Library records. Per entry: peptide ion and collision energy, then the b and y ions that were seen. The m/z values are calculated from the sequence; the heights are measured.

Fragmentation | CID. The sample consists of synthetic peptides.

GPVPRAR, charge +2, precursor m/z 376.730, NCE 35
* 155.081 739 = b2
* 175.119 377 = y1
* 246.156 101 = y2
* 250.159 841 = y4^2
* 254.150 246 = b3
* 299.693 116 = y5^2
* 348.219 203 = y6^2
* 351.203 14 = b4
* 402.257 58 = y3
* 499.310 1000 = y4
* 507.304 145 = b5
* 578.341 188 = b6
* 598.378 101 = y5
* 695.431 14 = y6

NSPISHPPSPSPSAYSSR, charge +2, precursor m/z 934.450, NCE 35
* 412.219 10 = b4
* 499.251 10 = b5
* 583.283 20 = y5
* 616.799 190 = y12^2
* 636.310 170 = b6
* 685.328 60 = y13^2
* 728.844 50 = y14^2
* 733.363 20 = b7
* 767.368 40 = y7
* 833.913 200 = y16^2
* 877.429 50 = y17^2
* 917.448 120 = b9
* 951.453 80 = y9
* 1038.485 60 = y10
* 1101.532 20 = b11
* 1135.538 110 = y11
* 1232.591 1000 = y12
* 1369.650 30 = y13
* 1456.682 20 = y14
* 1519.718 10 = b15

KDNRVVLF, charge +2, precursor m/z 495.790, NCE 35
* 166.086 140 = y1
* 244.129 40 = b2
* 279.170 170 = y2
* 307.174 20 = b5^2
* 356.709 150 = b6^2
* 374.229 10 = y6^2
* 378.239 10 = y3
* 413.251 1000 = b7^2
* 477.307 50 = y4
* 514.273 30 = b4
* 613.342 60 = b5
* 633.408 20 = y5
* 712.410 280 = b6
* 747.451 160 = y6
* 825.494 250 = b7
* 862.478 210 = y7

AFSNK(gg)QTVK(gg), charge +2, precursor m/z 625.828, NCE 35
* 219.113 50 = b2
* 261.156 1000 = y1
* 295.169 20 = y4^2
* 306.145 40 = b3
* 360.224 350 = y2
* 416.238 20 = y5^2
* 420.188 50 = b4
* 446.220 20 = b7^2
* 461.272 290 = y3
* 473.259 70 = y6^2
* 495.754 50 = b8^2
* 516.775 700 = y7^2
* 589.330 330 = y4
* 590.309 200 = y8^2
* 662.326 280 = b5
* 790.384 310 = b6
* 831.468 160 = y5
* 891.432 260 = b7
* 945.511 140 = y6
* 990.500 980 = b8
* 1032.543 250 = y7

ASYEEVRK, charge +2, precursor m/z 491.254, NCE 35
* 147.113 30 = y1
* 159.076 30 = b2
* 303.214 80 = y2
* 322.140 40 = b3
* 330.687 20 = y5^2
* 402.282 220 = y3
* 412.219 1000 = y6^2
* 418.201 30 = b7^2
* 451.182 80 = b4
* 455.735 590 = y7^2
* 531.325 330 = y4
* 580.225 30 = b5
* 660.367 380 = y5
* 679.293 10 = b6
* 823.431 210 = y6
* 835.394 190 = b7
* 910.463 20 = y7

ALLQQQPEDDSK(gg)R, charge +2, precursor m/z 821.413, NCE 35
* 298.213 20 = b3
* 417.257 10 = y2
* 426.271 40 = b4
* 480.723 30 = y7^2
* 504.289 80 = y3
* 554.330 80 = b5
* 608.781 10 = y9^2
* 619.316 100 = y4
* 672.811 30 = y10^2
* 682.388 170 = b6
* 729.353 170 = y11^2
* 734.343 60 = y5
* 785.895 20 = y12^2
* 863.385 20 = y6
* 908.484 10 = b8
* 960.438 1000 = y7
* 1023.511 30 = b9
* 1088.497 140 = y8
* 1138.537 20 = b10
* 1216.555 100 = y9
* 1344.614 20 = y10
* 1467.707 20 = b12

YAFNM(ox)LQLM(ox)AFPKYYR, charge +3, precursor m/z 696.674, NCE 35
* 235.108 105 = b2
* 338.182 26 = y2
* 363.700 66 = y5^2
* 382.176 66 = b3
* 437.235 39 = y6^2
* 472.753 53 = y7^2
* 496.219 39 = b4
* 501.246 26 = y3
* 546.271 92 = y8^2
* 602.813 237 = y9^2
* 629.341 26 = y4
* 643.254 79 = b5
* 666.842 369 = y10^2
* 723.384 566 = y11^2
* 726.393 105 = y5
* 756.339 26 = b6
* 796.902 395 = y12^2
* 853.923 987 = y13^2
* 873.462 66 = y6
* 884.397 39 = b7
* 927.458 1000 = y14^2
* 944.499 26 = y7
* 957.452 13 = b15^2
* 962.976 158 = y15^2
* 997.481 13 = b8
* 1091.534 26 = y8